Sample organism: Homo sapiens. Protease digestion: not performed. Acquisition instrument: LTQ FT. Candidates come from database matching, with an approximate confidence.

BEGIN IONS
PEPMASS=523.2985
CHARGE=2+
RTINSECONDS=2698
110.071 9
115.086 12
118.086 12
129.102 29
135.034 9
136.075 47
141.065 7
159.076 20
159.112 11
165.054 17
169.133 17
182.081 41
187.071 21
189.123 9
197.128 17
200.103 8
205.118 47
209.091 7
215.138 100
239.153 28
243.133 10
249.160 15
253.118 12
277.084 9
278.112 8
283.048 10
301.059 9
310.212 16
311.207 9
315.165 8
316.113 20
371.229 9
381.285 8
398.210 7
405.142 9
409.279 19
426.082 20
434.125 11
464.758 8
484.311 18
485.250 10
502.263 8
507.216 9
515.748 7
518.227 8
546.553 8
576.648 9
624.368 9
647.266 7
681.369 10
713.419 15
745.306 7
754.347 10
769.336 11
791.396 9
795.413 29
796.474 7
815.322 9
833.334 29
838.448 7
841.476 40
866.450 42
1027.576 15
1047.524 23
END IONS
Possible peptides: {"KEILGTAQSV": 0.99}
PTMs: none
Cleavages seen: 5 of 9
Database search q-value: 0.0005
Protein's organism: Homo sapiens
Residues whose order the peaks leave open: K1-I3, G5-A7
Peaks accounted for:
- 118.086: y1
- 205.118: y2
- 315.165: y3-18
- 371.229: b3
- 464.758: b9(2+)
- 484.311: b4
- 624.368: b6-18
- 713.419: b7
- 841.476: b8